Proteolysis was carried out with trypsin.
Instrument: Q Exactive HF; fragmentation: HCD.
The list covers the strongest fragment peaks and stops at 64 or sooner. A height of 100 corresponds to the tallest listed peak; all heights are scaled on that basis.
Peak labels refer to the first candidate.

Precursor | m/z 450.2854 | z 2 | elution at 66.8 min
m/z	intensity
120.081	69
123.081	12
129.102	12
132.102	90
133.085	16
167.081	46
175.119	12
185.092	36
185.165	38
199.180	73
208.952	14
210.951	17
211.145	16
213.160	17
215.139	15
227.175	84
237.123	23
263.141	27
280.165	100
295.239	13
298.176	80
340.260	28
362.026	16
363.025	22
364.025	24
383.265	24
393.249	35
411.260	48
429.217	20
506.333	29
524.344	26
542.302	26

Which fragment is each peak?
132.102: y1
263.141: y2
227.175: b2
340.260: b3
524.344: b5
542.302: y5-H2O
506.333: b5-H2O
199.180: a2
280.165: int(LPS-H2O)
298.176: int(LPS)
411.260: int(ILPS)
429.217: int(PSLM)

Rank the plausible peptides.
IILPSLML
ID confidence: probable
Competing matches: IIIPSLML - outside chance
The sequence fits with Ile and with Leu.

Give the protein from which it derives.
NADH-ubiquinone oxidoreductase chain 4 (Mtnd4, P03911), residues 4 to 11 (shared; other genes: 2).

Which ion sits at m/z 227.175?
For m/z 227.175, the assignment is b2: the first 2 residues (II), charge 1+.

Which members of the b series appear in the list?
b2, b3 and b5.

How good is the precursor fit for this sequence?
The m/z should be 450.2854 in theory, so the error is +0.1 ppm.